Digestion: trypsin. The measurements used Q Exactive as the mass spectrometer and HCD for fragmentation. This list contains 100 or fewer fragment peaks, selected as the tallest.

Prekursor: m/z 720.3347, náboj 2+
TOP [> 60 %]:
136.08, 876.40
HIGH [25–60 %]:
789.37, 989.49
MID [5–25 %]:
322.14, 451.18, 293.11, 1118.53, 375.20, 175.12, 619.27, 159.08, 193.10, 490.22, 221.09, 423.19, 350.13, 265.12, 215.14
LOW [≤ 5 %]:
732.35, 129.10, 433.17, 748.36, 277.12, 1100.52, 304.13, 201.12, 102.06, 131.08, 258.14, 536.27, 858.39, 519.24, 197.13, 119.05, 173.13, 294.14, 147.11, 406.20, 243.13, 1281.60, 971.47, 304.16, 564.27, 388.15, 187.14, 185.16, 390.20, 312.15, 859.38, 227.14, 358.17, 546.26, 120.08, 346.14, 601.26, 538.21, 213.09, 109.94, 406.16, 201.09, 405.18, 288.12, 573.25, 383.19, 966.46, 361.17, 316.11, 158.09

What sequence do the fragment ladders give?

Precursor (2+) at m/z 720.3347: neutral mass 1438.655 Da.

Reading from the C-terminal end, the y series starts at water plus a proton (19.018):
y1 175.12: +156.10 = R
y2 304.16: +129.04 = E
y3 375.20: +71.04 = A
y4 490.22: +115.02 = D
y5 619.27: +129.05 = E
y6 732.35: +113.08 = L/I
y7 789.37: +57.02 = G
y8 876.40: +87.03 = S
y9 989.49: +113.09 = L/I
y10 1118.53: +129.04 = E
y11 1281.60: +163.07 = Y
Interval from the last y ion to the full peptide (MH+): 158.06 = possibly A + S, or G + T

b-ion ladder, read starting at the N-terminus, from a single proton (1.007):
b2 159.08: +158.07 = possibly A + S, or G + T
b3 322.14: +163.06 = Y
b4 451.18: +129.04 = E
b5 564.27: +113.09 = L/I

Reading, N- to C-terminus: <gap 158.07>YELSGLEDAER (unresolved stretches are given as masses). I and L are not distinguished.

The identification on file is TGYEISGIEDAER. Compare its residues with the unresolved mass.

Gap 158.07 -> TG (158.069)
Whole peptide: calculated 1438.658 Da, measured 1438.655.

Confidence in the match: very strong, 99%
Fragment ions:
175.12 y1
304.16 y2
375.20 y3
490.22 y4
619.27 y5
732.35 y6
789.37 y7
876.40 y8
989.49 y9
1118.53 y10
1281.60 y11
159.08 b2
322.14 b3
451.18 b4
564.27 b5
158.09 y1-NH3
358.17 y3-NH3
601.26 y5-H2O
858.39 y8-H2O
859.38 y8-NH3
971.47 y9-H2O
1100.52 y10-H2O
304.13 b3-H2O
433.17 b4-H2O
546.26 b5-H2O
131.08 a2
294.14 a3
423.19 a4
536.27 a5
173.13 int(IS-CO)
193.10 int(GY-CO)
201.09 int(AE)
201.12 int(IS)
215.14 int(EI-CO)
221.09 int(GY)
243.13 int(EI)
258.14 int(ISG)
265.12 int(YE-CO)
293.11 int(YE)
316.11 int(EDA)
350.13 int(GYE)
406.20 int(YEI)
102.06 immonium E
136.08 immonium Y